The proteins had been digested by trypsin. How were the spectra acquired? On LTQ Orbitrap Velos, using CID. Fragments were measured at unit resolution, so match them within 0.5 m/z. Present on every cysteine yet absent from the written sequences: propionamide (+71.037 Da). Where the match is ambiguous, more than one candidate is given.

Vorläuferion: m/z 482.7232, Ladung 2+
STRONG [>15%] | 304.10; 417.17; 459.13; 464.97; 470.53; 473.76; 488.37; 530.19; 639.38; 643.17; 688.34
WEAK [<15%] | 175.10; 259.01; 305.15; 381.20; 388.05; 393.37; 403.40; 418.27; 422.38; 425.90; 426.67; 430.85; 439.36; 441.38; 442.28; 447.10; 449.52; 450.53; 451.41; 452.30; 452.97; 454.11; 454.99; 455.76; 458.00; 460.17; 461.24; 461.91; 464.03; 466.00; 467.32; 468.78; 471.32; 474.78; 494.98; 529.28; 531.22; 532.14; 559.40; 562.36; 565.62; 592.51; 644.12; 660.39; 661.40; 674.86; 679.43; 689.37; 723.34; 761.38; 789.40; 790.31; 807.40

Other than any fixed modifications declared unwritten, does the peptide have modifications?
Yes (oxidation on M2).

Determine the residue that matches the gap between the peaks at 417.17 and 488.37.
The spacing of 71.20 matches alanine (A), whose residue mass is 71.04.

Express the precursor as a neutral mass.
Multiplying (m/z − 1.00728) by 2 gives a neutral mass of 963.432 Da.

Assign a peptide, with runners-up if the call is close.
EM(ox)EAAIER - confident

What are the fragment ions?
{"175.10": "y1", "259.01": "b2-18", "304.10": "y2", "388.05": "b3-18", "417.17": "y3", "459.13": "b4-18", "460.17": "b4-18+i", "473.76": "precursor-18^2", "488.37": "y4", "530.19": "b5-18", "531.22": "b5-18+i", "559.40": "y5", "643.17": "b6-18", "644.12": "b6-18+i", "688.34": "y6", "689.37": "y6+i"}

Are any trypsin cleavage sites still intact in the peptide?
The peptide contains none.